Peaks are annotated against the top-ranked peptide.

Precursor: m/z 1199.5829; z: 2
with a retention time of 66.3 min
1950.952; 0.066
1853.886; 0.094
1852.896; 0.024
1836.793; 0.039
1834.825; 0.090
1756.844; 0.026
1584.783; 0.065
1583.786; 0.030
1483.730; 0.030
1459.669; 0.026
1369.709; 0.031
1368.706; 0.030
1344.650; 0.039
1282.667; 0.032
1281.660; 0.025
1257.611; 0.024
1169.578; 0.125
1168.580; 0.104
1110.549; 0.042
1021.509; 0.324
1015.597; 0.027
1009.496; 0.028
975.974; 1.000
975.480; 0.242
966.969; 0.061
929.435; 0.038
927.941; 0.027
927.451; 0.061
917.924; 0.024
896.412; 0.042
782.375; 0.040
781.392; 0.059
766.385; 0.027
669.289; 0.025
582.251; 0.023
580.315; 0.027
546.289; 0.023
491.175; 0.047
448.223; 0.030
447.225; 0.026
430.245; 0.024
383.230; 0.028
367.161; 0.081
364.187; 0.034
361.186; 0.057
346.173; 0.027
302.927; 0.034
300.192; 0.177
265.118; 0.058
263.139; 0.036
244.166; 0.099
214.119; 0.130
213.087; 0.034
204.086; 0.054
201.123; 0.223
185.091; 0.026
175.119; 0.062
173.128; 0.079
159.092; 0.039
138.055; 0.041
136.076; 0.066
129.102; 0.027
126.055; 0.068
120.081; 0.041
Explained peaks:
mz,ion
120.081,F immonium
136.076,Y immonium
159.092,W immonium
173.128,int SL-CO
175.119,y1
201.123,int SL
214.119,b2
361.186,b3
448.223,b4
580.315,y4
766.385,y5
927.451,y16 2+
966.969,y17-H2O 2+
975.974,y17 2+
1021.509,y8
1168.580,y9
1169.578,y9 isotope
1281.660,y10
1282.667,y10 isotope
1368.706,y11
1369.709,y11 isotope
1483.730,y12
1584.783,y13
1756.844,y15
1853.886,y16
1950.952,y17
Possible identities:
  VNFSPPGDTN[+0.9840]SLFPGTWYLER (confidence 85%)
Formula: C111H156N26O34
Calculated mass: 2397.1277 Da
Precursor error: +9.8 ppm
Share of listed intensity explained: 61%
Bonds covered: 14 of 20
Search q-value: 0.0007
Taxon: Homo sapiens

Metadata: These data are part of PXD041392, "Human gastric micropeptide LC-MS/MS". Species sampled: Homo sapiens. Experimental condition: extract: 3-10 kDa ultrafiltration fraction. Cleaved with trypsin. For these measurements the instrument was Orbitrap Fusion Lumos and fragmentation was done by HCD.